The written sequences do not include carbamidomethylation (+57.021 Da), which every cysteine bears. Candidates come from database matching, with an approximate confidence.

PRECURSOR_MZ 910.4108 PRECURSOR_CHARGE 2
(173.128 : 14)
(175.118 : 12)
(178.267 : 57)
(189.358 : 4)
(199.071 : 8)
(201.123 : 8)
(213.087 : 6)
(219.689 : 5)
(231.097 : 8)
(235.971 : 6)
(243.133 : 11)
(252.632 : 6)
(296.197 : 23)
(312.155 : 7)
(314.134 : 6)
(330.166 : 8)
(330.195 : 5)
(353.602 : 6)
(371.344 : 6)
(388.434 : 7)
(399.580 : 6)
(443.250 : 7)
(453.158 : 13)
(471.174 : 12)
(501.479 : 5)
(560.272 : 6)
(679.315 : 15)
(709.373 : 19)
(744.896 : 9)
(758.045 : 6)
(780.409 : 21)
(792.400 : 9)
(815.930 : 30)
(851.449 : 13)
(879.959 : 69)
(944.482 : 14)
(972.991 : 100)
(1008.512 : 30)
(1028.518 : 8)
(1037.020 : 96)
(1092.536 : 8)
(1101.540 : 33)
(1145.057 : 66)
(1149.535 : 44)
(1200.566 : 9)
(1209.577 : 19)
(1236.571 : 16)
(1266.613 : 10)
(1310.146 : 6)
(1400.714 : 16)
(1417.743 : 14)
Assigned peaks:
175.118	y1+ +R
679.315	y6+
792.400	y7+ +I
1149.535	y10+ +PEM
1236.571	y11+ +S
471.174	b4+
453.158	b4-H2O+
213.087	a2+
314.134	a3+
Putative peptide: [Gln->pyro-Glu]-QETELSPEMISSGSWR
Chance of being right: 90%
Alternatives: none found
Molecular formula: C77H118N20O29S
Precursor mass error: -1.3 ppm
Matched intensity: 14%
Backbone bonds with an ion: 6 of 15
Protein match: Phenylalanine--tRNA ligase alpha subunit (FARSA, A0A0A0MUU1)

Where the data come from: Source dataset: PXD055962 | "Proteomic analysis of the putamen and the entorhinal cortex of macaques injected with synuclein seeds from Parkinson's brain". Putamen and entorhinal cortex patches lysed in RIPA; 5 µg protein short SDS-PAGE, in-gel trypsin digestion, peptide extraction; label-free LC-MS/MS on Orbitrap Fusion Lumos. The sample: organism: Papio (baboon). Proteins were cut into peptides with trypsin. Peptides were fragmented with HCD and the spectra were recorded on Orbitrap Fusion Lumos.